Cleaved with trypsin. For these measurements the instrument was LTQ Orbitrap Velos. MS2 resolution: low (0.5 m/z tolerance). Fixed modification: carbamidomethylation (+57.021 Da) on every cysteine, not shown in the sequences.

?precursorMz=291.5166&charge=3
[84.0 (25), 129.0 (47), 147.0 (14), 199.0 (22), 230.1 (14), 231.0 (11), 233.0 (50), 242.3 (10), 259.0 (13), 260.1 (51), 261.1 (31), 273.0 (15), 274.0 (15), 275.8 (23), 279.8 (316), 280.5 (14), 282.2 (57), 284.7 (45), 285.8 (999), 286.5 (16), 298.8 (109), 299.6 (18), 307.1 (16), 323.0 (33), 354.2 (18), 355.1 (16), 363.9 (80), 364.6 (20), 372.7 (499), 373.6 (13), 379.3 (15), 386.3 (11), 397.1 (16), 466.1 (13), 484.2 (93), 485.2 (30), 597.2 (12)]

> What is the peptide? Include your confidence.
1) KFISHIK, 0.99

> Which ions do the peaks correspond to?
y2 260.1, y4 484.2, y6²⁺ 372.7, y1-H2O 129.0, precursor-H2O³⁺ 285.8, y4 M+1 485.2

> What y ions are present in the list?
y2, y4 and y6.

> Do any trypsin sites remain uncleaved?
The peptide has 1, after K1.